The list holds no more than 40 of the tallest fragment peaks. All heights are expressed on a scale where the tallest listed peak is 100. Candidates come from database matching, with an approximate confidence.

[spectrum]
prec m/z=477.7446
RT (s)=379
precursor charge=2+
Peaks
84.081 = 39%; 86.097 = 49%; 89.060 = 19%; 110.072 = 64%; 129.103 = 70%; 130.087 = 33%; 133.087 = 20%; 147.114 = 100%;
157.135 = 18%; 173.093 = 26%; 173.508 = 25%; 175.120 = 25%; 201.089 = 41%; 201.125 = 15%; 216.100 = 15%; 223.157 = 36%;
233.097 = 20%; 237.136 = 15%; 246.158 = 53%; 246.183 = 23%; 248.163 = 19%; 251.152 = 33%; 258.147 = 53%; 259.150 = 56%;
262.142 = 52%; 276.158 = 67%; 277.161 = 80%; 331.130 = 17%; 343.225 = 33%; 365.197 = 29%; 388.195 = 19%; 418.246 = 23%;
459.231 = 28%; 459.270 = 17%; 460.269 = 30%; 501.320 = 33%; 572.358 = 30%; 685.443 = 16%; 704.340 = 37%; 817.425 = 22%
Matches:
#1 HLQQSDAR [99%]
Modified residues: none
Molecular formula: C38H63N15O14
Monoisotopic mass: 953.4679 Da
Precursor mass error: +7.1 ppm
Backbone bonds with an ion: 4 of 7
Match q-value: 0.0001
Source protein: eIF-2-alpha kinase activator GCN1 (GCN1, P33892)
Location: 1278-1285
Measured neutral mass: 953.475 Da
Peak annotations: imm(L/I) = 86.097 | imm(H) = 110.072 | y1 = 175.120 | y4-NH3++ = 216.100 | a2 = 223.157 | y2 = 246.158 | b2 = 251.152 | int. QSD = 331.130 | y6 = 704.340 | y7 = 817.425

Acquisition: Taxonomy: Saccharomyces cerevisiae. Conditions of this sample: method: nano C18 LC, Orbitrap Fusion DDA, label-free. The peptides come from proteins digested with trypsin. The fragments were produced by HCD.